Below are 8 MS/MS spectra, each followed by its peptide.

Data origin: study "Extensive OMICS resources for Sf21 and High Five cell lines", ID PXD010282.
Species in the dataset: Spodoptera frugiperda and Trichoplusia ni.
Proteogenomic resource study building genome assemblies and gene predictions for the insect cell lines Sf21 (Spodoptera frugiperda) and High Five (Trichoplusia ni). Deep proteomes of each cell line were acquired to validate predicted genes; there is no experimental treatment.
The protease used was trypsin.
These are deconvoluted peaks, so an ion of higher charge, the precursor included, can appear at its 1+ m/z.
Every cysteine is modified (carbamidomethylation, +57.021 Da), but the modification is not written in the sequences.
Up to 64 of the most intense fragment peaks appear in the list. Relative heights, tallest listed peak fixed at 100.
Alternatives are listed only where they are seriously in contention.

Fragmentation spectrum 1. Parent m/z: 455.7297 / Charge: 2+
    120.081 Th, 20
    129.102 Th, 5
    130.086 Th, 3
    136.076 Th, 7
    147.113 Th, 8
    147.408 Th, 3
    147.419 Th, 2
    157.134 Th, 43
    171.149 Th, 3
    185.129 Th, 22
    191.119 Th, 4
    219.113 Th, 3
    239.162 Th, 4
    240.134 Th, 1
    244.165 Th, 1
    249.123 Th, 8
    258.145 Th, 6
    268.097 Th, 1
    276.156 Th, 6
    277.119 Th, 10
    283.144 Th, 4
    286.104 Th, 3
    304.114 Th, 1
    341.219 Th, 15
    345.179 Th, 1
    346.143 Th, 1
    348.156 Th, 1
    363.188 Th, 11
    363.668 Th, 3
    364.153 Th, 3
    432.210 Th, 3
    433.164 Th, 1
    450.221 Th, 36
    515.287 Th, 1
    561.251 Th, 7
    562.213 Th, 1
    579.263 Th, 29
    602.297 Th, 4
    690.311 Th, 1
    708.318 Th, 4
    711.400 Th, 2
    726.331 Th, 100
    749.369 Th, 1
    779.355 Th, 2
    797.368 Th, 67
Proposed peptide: LAFESSEK
Confidence: high, 99%
Formula: C40H63N9O15; Backbone bonds with an ion: 7 of 7; Protein: Probable methyltransferase-like protein 15 homolog (LOC113492471, A0A7E5VBQ0); Taxon: Trichoplusia ni; Measured neutral mass: 909.445 Da
Fragment annotation:
    120.081 Th, 20 [imm F]
    129.102 Th, 5 [y1-H2O]
    130.086 Th, 3 [y1-NH3]
    136.076 Th, 7 [?]
    147.113 Th, 8 [y1]
    147.408 Th, 3 [?]
    147.419 Th, 2 [?]
    157.134 Th, 43 [a2]
    171.149 Th, 3 [?]
    185.129 Th, 22 [b2]
    191.119 Th, 4 [internal-AF-CO]
    219.113 Th, 3 [internal-AF]
    239.162 Th, 4 [?]
    240.134 Th, 1 [?]
    244.165 Th, 1 [?]
    249.123 Th, 8 [internal-FE-CO]
    258.145 Th, 6 [y2-H2O]
    268.097 Th, 1 [?]
    276.156 Th, 6 [y2]
    277.119 Th, 10 [internal-FE]
    283.144 Th, 4 [?]
    286.104 Th, 3 [internal-ESS-H2O]
    304.114 Th, 1 [internal-ESS]
    341.219 Th, 15 [?]
    345.179 Th, 1 [y3-H2O]
    346.143 Th, 1 [internal-FES-H2O]
    348.156 Th, 1 [internal-AFE]
    363.188 Th, 11 [y3]
    363.668 Th, 3 [y6 2+]
    364.153 Th, 3 [internal-FES]
    432.210 Th, 3 [y4-H2O]
    433.164 Th, 1 [?]
    450.221 Th, 36 [y4]
    515.287 Th, 1 [?]
    561.251 Th, 7 [y5-H2O]
    562.213 Th, 1 [?]
    579.263 Th, 29 [y5]
    602.297 Th, 4 [?]
    690.311 Th, 1 [?]
    708.318 Th, 4 [y6-H2O]
    711.400 Th, 2 [?]
    726.331 Th, 100 [y6]
    749.369 Th, 1 [?]
    779.355 Th, 2 [y7-H2O]
    797.368 Th, 67 [y7]

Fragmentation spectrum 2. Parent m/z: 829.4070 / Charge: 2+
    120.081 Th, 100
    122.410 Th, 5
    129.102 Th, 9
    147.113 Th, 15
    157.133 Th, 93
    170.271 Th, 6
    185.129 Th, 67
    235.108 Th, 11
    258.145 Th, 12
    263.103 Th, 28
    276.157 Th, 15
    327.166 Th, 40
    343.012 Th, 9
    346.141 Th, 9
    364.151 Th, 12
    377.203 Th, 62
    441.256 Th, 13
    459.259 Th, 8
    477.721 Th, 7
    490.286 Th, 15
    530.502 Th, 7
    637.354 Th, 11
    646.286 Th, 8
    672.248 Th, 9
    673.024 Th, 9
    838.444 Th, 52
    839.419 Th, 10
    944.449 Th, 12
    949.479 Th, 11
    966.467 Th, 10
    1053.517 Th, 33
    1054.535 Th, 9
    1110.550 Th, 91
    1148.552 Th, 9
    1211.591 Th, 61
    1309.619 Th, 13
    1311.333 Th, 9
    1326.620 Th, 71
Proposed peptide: ALFDTGSQSNFITEK
Confidence: high, 99%
Formula: C73H112N18O26; Backbone bonds with an ion: 11 of 14; Measured neutral mass: 1656.799 Da
Fragment annotation:
    120.081 Th, 100 [imm F]
    122.410 Th, 5 [?]
    129.102 Th, 9 [y1-H2O]
    147.113 Th, 15 [y1]
    157.133 Th, 93 [a2]
    170.271 Th, 6 [?]
    185.129 Th, 67 [b2]
    235.108 Th, 11 [internal-FD-CO]
    258.145 Th, 12 [y2-H2O]
    263.103 Th, 28 [internal-FD]
    276.157 Th, 15 [y2]
    327.166 Th, 40 [?]
    343.012 Th, 9 [?]
    346.141 Th, 9 [internal-FDT-H2O]
    364.151 Th, 12 [internal-FDT]
    377.203 Th, 62 [y3]
    441.256 Th, 13 [?]
    459.259 Th, 8 [?]
    477.721 Th, 7 [?]
    490.286 Th, 15 [y4]
    530.502 Th, 7 [?]
    637.354 Th, 11 [y5]
    646.286 Th, 8 [?]
    672.248 Th, 9 [?]
    673.024 Th, 9 [?]
    838.444 Th, 52 [y7]
    839.419 Th, 10 [?]
    944.449 Th, 12 [?]
    949.479 Th, 11 [y8-NH3]
    966.467 Th, 10 [?]
    1053.517 Th, 33 [y9]
    1054.535 Th, 9 [?]
    1110.550 Th, 91 [y10]
    1148.552 Th, 9 [?]
    1211.591 Th, 61 [y11]
    1309.619 Th, 13 [?]
    1311.333 Th, 9 [?]
    1326.620 Th, 71 [y12]

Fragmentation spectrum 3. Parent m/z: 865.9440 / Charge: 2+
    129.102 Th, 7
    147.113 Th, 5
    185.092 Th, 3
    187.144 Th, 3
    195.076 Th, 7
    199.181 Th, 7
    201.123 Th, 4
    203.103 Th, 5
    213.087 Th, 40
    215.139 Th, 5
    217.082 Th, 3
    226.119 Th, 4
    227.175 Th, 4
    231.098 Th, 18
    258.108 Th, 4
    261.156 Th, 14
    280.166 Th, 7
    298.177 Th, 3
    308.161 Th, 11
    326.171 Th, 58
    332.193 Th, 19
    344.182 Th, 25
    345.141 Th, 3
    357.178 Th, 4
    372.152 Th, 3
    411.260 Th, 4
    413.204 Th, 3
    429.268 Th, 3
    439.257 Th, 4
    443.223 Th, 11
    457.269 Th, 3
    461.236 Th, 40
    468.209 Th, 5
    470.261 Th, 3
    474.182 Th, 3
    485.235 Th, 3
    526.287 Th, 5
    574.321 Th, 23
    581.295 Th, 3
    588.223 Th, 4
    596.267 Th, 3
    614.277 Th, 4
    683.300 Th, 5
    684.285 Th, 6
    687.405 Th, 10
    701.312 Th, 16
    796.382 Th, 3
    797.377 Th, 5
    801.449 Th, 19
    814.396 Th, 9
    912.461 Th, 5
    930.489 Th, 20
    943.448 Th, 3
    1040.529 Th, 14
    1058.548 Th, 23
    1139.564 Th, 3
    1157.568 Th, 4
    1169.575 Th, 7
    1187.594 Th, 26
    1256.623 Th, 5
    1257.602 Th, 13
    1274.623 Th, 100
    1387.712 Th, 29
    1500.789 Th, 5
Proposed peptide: ETLLSEQENLIEANK
Confidence: high, 99%
Formula: C73H123N19O29; Backbone bonds with an ion: 13 of 14; Protein: Centrosomin isoform X1 (LOC113501081, A0A7E5WBV2); Taxon: Trichoplusia ni; Measured neutral mass: 1729.873 Da
Fragment annotation:
    129.102 Th, 7 [y1-H2O]
    147.113 Th, 5 [y1]
    185.092 Th, 3 [?]
    187.144 Th, 3 [internal-TL-CO]
    195.076 Th, 7 [?]
    199.181 Th, 7 [internal-LL-CO]
    201.123 Th, 4 [internal-LS]
    203.103 Th, 5 [a2]
    213.087 Th, 40 [b2-H2O]
    215.139 Th, 5 [internal-TL]
    217.082 Th, 3 [internal-SE]
    226.119 Th, 4 [?]
    227.175 Th, 4 [internal-LL]
    231.098 Th, 18 [b2]
    258.108 Th, 4 [internal-EQ]
    261.156 Th, 14 [y2]
    280.166 Th, 7 [?]
    298.177 Th, 3 [?]
    308.161 Th, 11 [?]
    326.171 Th, 58 [b3-H2O]
    332.193 Th, 19 [y3]
    344.182 Th, 25 [b3]
    345.141 Th, 3 [internal-SEQ]
    357.178 Th, 4 [internal-ENL]
    372.152 Th, 3 [internal-QEN]
    411.260 Th, 4 [?]
    413.204 Th, 3 [?]
    429.268 Th, 3 [a4]
    439.257 Th, 4 [b4-H2O]
    443.223 Th, 11 [y4-H2O]
    457.269 Th, 3 [b4]
    461.236 Th, 40 [y4]
    468.209 Th, 5 [?]
    470.261 Th, 3 [internal-ENLI]
    474.182 Th, 3 [internal-SEQE]
    485.235 Th, 3 [internal-QENL]
    526.287 Th, 5 [b5-H2O]
    574.321 Th, 23 [y5]
    581.295 Th, 3 [?]
    588.223 Th, 4 [?]
    596.267 Th, 3 [?]
    614.277 Th, 4 [?]
    683.300 Th, 5 [?]
    684.285 Th, 6 [?]
    687.405 Th, 10 [y6]
    701.312 Th, 16 [?]
    796.382 Th, 3 [?]
    797.377 Th, 5 [?]
    801.449 Th, 19 [y7]
    814.396 Th, 9 [?]
    912.461 Th, 5 [?]
    930.489 Th, 20 [y8]
    943.448 Th, 3 [?]
    1040.529 Th, 14 [y9-H2O]
    1058.548 Th, 23 [y9]
    1139.564 Th, 3 [b10-H2O]
    1157.568 Th, 4 [b10]
    1169.575 Th, 7 [y10-H2O]
    1187.594 Th, 26 [y10]
    1256.623 Th, 5 [y11-H2O]
    1257.602 Th, 13 [y11-NH3]
    1274.623 Th, 100 [y11]
    1387.712 Th, 29 [y12]
    1500.789 Th, 5 [y13]

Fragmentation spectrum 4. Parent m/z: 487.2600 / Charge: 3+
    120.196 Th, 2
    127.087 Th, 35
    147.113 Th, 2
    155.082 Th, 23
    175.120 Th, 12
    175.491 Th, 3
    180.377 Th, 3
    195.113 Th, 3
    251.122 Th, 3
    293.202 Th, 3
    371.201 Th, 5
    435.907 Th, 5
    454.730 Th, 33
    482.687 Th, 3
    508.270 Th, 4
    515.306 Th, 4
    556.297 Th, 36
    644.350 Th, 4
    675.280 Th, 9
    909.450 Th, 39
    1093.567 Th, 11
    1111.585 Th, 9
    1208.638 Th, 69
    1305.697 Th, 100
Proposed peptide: GPPPPPTATEPSRR
Confidence: fairly high, 90%
Formula: C63H102N20O20; Backbone bonds with an ion: 6 of 13; Measured neutral mass: 1458.758 Da
Fragment annotation:
    120.196 Th, 2 [?]
    127.087 Th, 35 [a2]
    147.113 Th, 2 [?]
    155.082 Th, 23 [b2]
    175.120 Th, 12 [y1]
    175.491 Th, 3 [?]
    180.377 Th, 3 [?]
    195.113 Th, 3 [internal-PP]
    251.122 Th, 3 [?]
    293.202 Th, 3 [?]
    371.201 Th, 5 [?]
    435.907 Th, 5 [?]
    454.730 Th, 33 [?]
    482.687 Th, 3 [?]
    508.270 Th, 4 [?]
    515.306 Th, 4 [y4]
    556.297 Th, 36 [y10 2+]
    644.350 Th, 4 [b7]
    675.280 Th, 9 [?]
    909.450 Th, 39 [?]
    1093.567 Th, 11 [y10-H2O]
    1111.585 Th, 9 [y10]
    1208.638 Th, 69 [y11]
    1305.697 Th, 100 [y12]

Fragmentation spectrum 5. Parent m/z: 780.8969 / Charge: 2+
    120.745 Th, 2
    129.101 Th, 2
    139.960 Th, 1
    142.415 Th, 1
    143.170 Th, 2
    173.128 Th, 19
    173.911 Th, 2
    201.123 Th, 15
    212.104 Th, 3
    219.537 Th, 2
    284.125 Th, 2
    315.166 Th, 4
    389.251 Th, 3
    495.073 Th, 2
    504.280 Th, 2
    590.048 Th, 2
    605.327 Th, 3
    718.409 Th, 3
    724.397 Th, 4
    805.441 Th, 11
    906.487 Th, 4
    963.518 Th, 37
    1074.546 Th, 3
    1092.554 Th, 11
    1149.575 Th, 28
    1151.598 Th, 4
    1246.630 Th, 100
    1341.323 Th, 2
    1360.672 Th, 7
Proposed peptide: TVNPGEGTSLTDITR
Confidence: high, 99%
Formula: C64H109N19O26; Backbone bonds with an ion: 11 of 14; Protein: Peroxisomal N(1)-acetyl-spermine/spermidine oxidase (LOC113498296, A0A7E5W0D3); Taxon: Trichoplusia ni; Measured neutral mass: 1559.779 Da
Fragment annotation:
    120.745 Th, 2 [?]
    129.101 Th, 2 [?]
    139.960 Th, 1 [?]
    142.415 Th, 1 [?]
    143.170 Th, 2 [?]
    173.128 Th, 19 [a2]
    173.911 Th, 2 [?]
    201.123 Th, 15 [b2]
    212.104 Th, 3 [internal-NP]
    219.537 Th, 2 [?]
    284.125 Th, 2 [internal-PGE]
    315.166 Th, 4 [b3]
    389.251 Th, 3 [y3]
    495.073 Th, 2 [?]
    504.280 Th, 2 [y4]
    590.048 Th, 2 [?]
    605.327 Th, 3 [y5]
    718.409 Th, 3 [y6]
    724.397 Th, 4 [?]
    805.441 Th, 11 [y7]
    906.487 Th, 4 [y8]
    963.518 Th, 37 [y9]
    1074.546 Th, 3 [y10-H2O]
    1092.554 Th, 11 [y10]
    1149.575 Th, 28 [y11]
    1151.598 Th, 4 [?]
    1246.630 Th, 100 [y12]
    1341.323 Th, 2 [?]
    1360.672 Th, 7 [y13]

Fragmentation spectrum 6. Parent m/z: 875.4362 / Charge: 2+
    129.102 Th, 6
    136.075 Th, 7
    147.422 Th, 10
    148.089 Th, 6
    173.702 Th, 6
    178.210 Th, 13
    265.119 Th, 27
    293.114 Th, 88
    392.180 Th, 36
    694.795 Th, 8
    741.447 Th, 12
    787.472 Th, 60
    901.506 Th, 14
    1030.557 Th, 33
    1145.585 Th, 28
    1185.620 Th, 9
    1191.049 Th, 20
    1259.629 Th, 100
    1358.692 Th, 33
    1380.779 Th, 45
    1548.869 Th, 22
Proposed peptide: YEVVNDENPTTTIVR
Confidence: high, 99%
Formula: C75H120N20O28; Backbone bonds with an ion: 7 of 14; Protein: Hemocyte protein-glutamine gamma-glutamyltransferase-like (LOC113502570, A0A7E5WGY8); Taxon: Trichoplusia ni; Measured neutral mass: 1748.858 Da
Fragment annotation:
    129.102 Th, 6 [?]
    136.075 Th, 7 [imm Y]
    147.422 Th, 10 [?]
    148.089 Th, 6 [?]
    173.702 Th, 6 [?]
    178.210 Th, 13 [?]
    265.119 Th, 27 [a2]
    293.114 Th, 88 [b2]
    392.180 Th, 36 [b3]
    694.795 Th, 8 [?]
    741.447 Th, 12 [?]
    787.472 Th, 60 [y7]
    901.506 Th, 14 [y8]
    1030.557 Th, 33 [y9]
    1145.585 Th, 28 [y10]
    1185.620 Th, 9 [?]
    1191.049 Th, 20 [?]
    1259.629 Th, 100 [y11]
    1358.692 Th, 33 [y12]
    1380.779 Th, 45 [?]
    1548.869 Th, 22 [?]

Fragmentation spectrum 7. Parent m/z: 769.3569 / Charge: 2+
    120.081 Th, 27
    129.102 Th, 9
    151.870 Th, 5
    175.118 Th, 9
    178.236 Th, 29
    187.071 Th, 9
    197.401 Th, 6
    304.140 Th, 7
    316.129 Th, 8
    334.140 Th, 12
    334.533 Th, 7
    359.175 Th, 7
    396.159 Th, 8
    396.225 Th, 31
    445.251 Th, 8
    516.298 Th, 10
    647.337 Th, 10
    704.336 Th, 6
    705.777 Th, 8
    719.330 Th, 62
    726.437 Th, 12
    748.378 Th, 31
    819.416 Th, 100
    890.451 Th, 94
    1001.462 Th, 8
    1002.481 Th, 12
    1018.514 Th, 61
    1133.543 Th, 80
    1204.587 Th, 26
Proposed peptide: EGFADQAATMAQAAR
Confidence: high, 99%
Formula: C63H100N20O23S; Backbone bonds with an ion: 11 of 14; Measured neutral mass: 1536.699 Da
Fragment annotation:
    120.081 Th, 27 [imm F]
    129.102 Th, 9 [?]
    151.870 Th, 5 [?]
    175.118 Th, 9 [y1]
    178.236 Th, 29 [?]
    187.071 Th, 9 [b2]
    197.401 Th, 6 [?]
    304.140 Th, 7 [?]
    316.129 Th, 8 [b3-H2O]
    334.140 Th, 12 [b3]
    334.533 Th, 7 [?]
    359.175 Th, 7 [?]
    396.159 Th, 8 [?]
    396.225 Th, 31 [?]
    445.251 Th, 8 [y4]
    516.298 Th, 10 [y5]
    647.337 Th, 10 [y6]
    704.336 Th, 6 [?]
    705.777 Th, 8 [?]
    719.330 Th, 62 [?]
    726.437 Th, 12 [?]
    748.378 Th, 31 [y7]
    819.416 Th, 100 [y8]
    890.451 Th, 94 [y9]
    1001.462 Th, 8 [?]
    1002.481 Th, 12 [?]
    1018.514 Th, 61 [y10]
    1133.543 Th, 80 [y11]
    1204.587 Th, 26 [y12]

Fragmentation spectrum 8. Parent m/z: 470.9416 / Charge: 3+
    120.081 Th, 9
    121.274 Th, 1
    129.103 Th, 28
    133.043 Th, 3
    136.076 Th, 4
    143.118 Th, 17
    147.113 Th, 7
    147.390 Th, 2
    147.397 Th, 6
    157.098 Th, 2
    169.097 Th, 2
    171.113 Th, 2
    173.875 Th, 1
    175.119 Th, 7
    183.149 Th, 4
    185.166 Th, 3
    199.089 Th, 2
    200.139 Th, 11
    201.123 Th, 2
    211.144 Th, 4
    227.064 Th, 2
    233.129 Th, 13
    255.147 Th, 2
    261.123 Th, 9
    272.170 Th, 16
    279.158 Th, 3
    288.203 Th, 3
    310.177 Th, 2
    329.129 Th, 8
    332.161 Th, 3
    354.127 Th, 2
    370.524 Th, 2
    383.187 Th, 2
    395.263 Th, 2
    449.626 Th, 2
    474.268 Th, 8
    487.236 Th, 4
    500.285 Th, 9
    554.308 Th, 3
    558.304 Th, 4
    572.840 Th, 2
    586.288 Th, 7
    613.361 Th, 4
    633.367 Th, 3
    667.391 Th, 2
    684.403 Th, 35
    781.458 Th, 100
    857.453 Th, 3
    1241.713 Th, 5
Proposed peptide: GIPYAKPPLGELR
Confidence: fairly high, 95%
Formula: C66H107N17O17; Backbone bonds with an ion: 6 of 12; Measured neutral mass: 1409.803 Da
Fragment annotation:
    120.081 Th, 9 [?]
    121.274 Th, 1 [?]
    129.103 Th, 28 [?]
    133.043 Th, 3 [?]
    136.076 Th, 4 [imm Y]
    143.118 Th, 17 [a2]
    147.113 Th, 7 [?]
    147.390 Th, 2 [?]
    147.397 Th, 6 [?]
    157.098 Th, 2 [?]
    169.097 Th, 2 [?]
    171.113 Th, 2 [b2]
    173.875 Th, 1 [?]
    175.119 Th, 7 [y1]
    183.149 Th, 4 [internal-IP-CO]
    185.166 Th, 3 [?]
    199.089 Th, 2 [?]
    200.139 Th, 11 [internal-AK]
    201.123 Th, 2 [?]
    211.144 Th, 4 [internal-IP]
    227.064 Th, 2 [?]
    233.129 Th, 13 [internal-PY-CO]
    255.147 Th, 2 [?]
    261.123 Th, 9 [internal-PY]
    272.170 Th, 16 [?]
    279.158 Th, 3 [?]
    288.203 Th, 3 [y2]
    310.177 Th, 2 [?]
    329.129 Th, 8 [?]
    332.161 Th, 3 [internal-PYA]
    354.127 Th, 2 [?]
    370.524 Th, 2 [?]
    383.187 Th, 2 [?]
    395.263 Th, 2 [?]
    449.626 Th, 2 [?]
    474.268 Th, 8 [y4]
    487.236 Th, 4 [?]
    500.285 Th, 9 [?]
    554.308 Th, 3 [?]
    558.304 Th, 4 [?]
    572.840 Th, 2 [?]
    586.288 Th, 7 [?]
    613.361 Th, 4 [?]
    633.367 Th, 3 [?]
    667.391 Th, 2 [?]
    684.403 Th, 35 [y6]
    781.458 Th, 100 [y7]
    857.453 Th, 3 [?]
    1241.713 Th, 5 [?]